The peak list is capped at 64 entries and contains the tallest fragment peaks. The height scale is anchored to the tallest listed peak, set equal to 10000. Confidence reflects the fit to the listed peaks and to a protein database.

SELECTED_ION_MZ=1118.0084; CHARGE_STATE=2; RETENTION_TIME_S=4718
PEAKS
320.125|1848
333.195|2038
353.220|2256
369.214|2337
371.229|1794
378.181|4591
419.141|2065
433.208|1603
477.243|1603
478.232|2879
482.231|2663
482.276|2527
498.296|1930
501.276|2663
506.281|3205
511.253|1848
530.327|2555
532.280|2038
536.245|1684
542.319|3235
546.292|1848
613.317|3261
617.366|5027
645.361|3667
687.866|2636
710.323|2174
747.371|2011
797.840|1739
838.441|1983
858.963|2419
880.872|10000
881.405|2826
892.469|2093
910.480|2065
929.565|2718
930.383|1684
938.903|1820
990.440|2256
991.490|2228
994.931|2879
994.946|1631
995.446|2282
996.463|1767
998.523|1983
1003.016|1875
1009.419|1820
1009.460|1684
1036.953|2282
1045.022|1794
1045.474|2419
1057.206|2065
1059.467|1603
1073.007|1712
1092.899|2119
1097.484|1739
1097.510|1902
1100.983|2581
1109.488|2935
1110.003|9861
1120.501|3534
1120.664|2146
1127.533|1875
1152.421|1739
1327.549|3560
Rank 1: no reliable match
Precursor neutral mass: 2234.002 Da

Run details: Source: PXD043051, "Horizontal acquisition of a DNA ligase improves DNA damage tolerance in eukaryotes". The sample under study is from Adineta vaga. Recorded for this sample: material: whole animal soluble protein extract. Digestion was done with trypsin. Source instrument: timsTOF Pro.